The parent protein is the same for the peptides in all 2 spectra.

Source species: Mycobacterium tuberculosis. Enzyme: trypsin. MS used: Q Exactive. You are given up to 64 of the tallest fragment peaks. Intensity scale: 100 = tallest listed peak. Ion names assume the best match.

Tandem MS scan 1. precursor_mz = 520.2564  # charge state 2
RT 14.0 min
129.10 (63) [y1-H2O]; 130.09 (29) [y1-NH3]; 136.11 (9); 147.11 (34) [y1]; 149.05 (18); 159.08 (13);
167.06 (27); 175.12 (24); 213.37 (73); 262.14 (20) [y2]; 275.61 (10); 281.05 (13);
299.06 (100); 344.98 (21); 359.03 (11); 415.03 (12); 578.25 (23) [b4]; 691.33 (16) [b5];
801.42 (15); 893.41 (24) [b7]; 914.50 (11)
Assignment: RYEELSDK 0.99

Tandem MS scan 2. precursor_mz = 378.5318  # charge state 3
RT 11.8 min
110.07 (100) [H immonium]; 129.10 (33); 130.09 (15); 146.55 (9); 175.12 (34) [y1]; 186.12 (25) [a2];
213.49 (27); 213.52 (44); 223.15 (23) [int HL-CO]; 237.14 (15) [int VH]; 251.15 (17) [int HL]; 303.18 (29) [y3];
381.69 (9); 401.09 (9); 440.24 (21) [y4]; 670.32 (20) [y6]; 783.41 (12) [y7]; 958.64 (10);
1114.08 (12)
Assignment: NVHLTEHGAR 0.99

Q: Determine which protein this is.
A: Protein translocase subunit SecA 2 (secA2, P9WGP3).

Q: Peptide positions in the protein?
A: NVHLTEHGAR (300-309), RYEELSDK (680-687).

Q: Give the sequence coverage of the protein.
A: Of 808 residues, they cover 18 (2%).